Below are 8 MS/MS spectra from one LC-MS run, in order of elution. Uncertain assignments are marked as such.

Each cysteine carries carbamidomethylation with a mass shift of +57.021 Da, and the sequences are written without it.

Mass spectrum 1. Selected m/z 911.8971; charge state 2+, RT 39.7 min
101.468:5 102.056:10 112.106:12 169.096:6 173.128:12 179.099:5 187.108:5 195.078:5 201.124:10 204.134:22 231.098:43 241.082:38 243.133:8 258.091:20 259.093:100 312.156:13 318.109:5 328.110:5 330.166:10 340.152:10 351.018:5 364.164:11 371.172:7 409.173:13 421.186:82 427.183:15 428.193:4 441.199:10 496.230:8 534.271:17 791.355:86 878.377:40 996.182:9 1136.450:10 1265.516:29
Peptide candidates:
1) EEVSLEEESPCIGCGK: 99%
Fragment assignments:
259.093 b2
791.355 y7
421.186 y4
231.098 a2
241.082 b2-H2O
1265.516 y11
204.134 y2
258.091 internal PC
534.271 y5
427.183 b4-H2O
173.128 internal SL-CO
364.164 y3
340.152 b3-H2O
330.166 a3
102.056 a1
201.124 internal SL
243.133 internal LE
371.172 internal PCI
187.108 y2-NH3
428.193 internal PCIG

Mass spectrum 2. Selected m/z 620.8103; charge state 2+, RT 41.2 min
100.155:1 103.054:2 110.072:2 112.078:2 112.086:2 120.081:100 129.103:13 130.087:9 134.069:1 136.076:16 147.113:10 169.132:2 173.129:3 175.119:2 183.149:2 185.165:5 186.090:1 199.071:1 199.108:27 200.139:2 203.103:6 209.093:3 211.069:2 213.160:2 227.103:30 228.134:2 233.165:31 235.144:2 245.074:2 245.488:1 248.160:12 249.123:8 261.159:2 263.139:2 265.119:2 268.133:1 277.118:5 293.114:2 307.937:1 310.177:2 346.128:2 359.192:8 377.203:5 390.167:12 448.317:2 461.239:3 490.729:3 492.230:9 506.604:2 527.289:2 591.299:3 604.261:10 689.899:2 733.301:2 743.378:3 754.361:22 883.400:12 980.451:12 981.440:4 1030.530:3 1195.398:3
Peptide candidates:
1) FLPEYVDETK: 99%
Fragment assignments:
120.081 immonium F
233.165 a2
227.103 internal PE
199.108 internal PE-CO
754.361 y6
136.076 immonium Y
129.103 y1-H2O
980.451 y8
248.160 y2
883.400 y7
390.167 internal PEY
147.113 y1
604.261 internal PEYVD
492.230 y4
130.087 y1-NH3
359.192 y3-H2O
377.203 y3
591.299 y5
490.729 y8 2+
209.093 internal PE-H2O
261.159 b2
733.301 internal PEYVDE
263.139 internal YV
293.114 internal EY
235.144 internal YV-CO
265.119 internal EY-CO

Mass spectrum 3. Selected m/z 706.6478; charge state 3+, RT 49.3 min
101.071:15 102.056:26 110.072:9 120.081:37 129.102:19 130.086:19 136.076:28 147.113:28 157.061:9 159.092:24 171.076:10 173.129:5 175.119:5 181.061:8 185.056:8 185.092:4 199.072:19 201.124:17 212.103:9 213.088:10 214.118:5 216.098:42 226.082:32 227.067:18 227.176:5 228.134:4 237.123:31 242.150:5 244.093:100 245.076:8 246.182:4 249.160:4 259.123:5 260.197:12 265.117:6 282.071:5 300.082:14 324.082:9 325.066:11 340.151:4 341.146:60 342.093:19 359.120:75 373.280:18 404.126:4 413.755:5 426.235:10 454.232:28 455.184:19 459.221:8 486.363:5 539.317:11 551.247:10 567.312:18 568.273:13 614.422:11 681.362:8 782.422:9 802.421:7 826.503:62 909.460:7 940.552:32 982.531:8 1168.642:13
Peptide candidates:
1) TYQTGWNNDEFNECIVK: 90%
Fragment assignments:
120.081 immonium F
237.123 a2
136.076 immonium Y
147.113 y1
102.056 immonium E
159.092 immonium W
129.102 y1-H2O
130.086 y1-NH3
101.071 immonium Q
551.247 b5
265.117 b2
246.182 y2
Apparently also in the isolation window: NEDINPDQILLK, 2+, precursor 706.38. Ions: b2 244.093, y2 260.197, b3 359.120, y3 373.280, y4 486.363, y5 614.422, y7 826.503, y8 940.552

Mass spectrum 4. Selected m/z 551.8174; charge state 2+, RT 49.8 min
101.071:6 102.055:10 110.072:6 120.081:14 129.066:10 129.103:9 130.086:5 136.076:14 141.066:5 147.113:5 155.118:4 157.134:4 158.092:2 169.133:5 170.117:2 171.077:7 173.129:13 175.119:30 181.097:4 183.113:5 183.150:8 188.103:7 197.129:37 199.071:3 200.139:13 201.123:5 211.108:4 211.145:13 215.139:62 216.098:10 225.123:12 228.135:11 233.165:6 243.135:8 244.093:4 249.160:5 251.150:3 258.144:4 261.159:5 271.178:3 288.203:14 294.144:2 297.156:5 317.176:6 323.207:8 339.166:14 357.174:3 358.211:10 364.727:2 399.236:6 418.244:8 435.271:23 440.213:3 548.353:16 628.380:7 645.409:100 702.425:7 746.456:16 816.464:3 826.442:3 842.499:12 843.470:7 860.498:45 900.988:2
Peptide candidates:
1) ELNTPLFIR: 99%
Fragment assignments:
645.409 y5
215.139 a2
860.498 y7
175.119 y1
435.271 y3
548.353 y4
746.456 y6
288.203 y2
120.081 immonium F
339.166 b3-H2O
200.139 internal LN-CO
211.145 internal PL
225.123 b2-H2O
228.135 internal LN
102.055 a1
216.098 internal NT
358.211 internal PLF
418.244 y3-NH3
183.150 internal PL-CO
243.135 b2
323.207 y5 2+
188.103 internal NT-CO
843.470 y7-NH3
628.380 y5-NH3
233.165 internal LF-CO
261.159 internal LF
357.174 b3
440.213 b4-H2O
271.178 y2-NH3
364.727 y6-H2O 2+
158.092 y1-NH3

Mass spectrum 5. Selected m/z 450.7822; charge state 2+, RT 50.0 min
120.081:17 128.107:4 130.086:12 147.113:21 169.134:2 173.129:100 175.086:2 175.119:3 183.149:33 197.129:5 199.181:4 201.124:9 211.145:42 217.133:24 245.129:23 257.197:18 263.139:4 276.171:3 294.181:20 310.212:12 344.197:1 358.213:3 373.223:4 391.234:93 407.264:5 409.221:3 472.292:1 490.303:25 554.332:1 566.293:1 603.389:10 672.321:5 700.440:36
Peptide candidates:
1) SLPLVPFK: 99%
Fragment assignments:
173.129 a2
391.234 y3
211.145 internal LP
700.440 y6
183.149 internal LP-CO
490.303 y4
217.133 internal PF-CO
245.129 internal PF
147.113 y1
294.181 y2
120.081 immonium F
130.086 y1-NH3
310.212 internal PLV
603.389 y5
201.124 b2
197.129 internal VP
407.264 y7 2+
373.223 y3-H2O
276.171 y2-H2O
169.134 internal VP-CO
554.332 internal PLVPF
344.197 internal VPF
472.292 y4-H2O

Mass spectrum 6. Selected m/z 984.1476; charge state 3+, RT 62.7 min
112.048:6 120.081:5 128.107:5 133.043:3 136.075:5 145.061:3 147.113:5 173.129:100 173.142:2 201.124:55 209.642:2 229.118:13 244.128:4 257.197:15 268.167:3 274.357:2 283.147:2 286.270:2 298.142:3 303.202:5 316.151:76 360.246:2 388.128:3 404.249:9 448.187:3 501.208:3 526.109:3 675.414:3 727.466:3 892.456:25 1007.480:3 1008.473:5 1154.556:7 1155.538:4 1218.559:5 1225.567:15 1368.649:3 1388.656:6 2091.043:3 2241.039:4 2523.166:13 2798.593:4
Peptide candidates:
1) SIDLSGCTSLATIDKYAFDGCTGLTGVK: 90%
Fragment assignments:
173.129 a2
316.151 b3
201.124 b2
892.456 y9
229.118 internal ID
404.249 y4
1154.556 y11
1388.656 y13
303.202 y3
147.113 y1
136.075 immonium Y
120.081 immonium F
244.128 internal DK
133.043 immonium C(cam)
298.142 b3-H2O
1007.480 y10
145.061 internal SG
675.414 y7

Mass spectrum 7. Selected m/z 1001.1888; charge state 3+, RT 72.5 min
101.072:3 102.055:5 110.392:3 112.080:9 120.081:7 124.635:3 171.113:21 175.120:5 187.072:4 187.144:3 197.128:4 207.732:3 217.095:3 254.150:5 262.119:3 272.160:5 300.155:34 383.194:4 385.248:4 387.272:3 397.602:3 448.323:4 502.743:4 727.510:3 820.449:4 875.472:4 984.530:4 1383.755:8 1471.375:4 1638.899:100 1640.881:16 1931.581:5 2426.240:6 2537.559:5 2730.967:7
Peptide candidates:
1) LGEITGMDAFSLQPSAGAHGEFTALLVIR: 60%
Fragment assignments:
1638.899 y16
300.155 b3
171.113 b2
120.081 immonium F
175.120 y1
102.055 immonium E
272.160 a3
187.072 internal GE
875.472 y17-NH3 2+
101.072 immonium Q
387.272 y3

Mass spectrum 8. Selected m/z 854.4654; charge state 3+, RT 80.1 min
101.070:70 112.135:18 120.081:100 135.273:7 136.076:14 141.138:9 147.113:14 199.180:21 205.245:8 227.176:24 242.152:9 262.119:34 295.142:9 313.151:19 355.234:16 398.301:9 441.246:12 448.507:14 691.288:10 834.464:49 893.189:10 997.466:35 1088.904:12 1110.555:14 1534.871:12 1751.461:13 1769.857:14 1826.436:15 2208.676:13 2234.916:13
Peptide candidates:
1) LLQPLPSQTVFNILAQNENFFK: 90%
Fragment assignments:
120.081 immonium F
101.070 immonium Q
997.466 y8
227.176 b2
199.180 a2
313.151 internal PSQ
355.234 b3
147.113 y1
1110.555 y9
441.246 y3
295.142 internal PSQ-H2O

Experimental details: Sample details: organism: Treponema pedis; material: cell pellet. The peptides result from digestion with trypsin. Analysis was carried out on Q Exactive.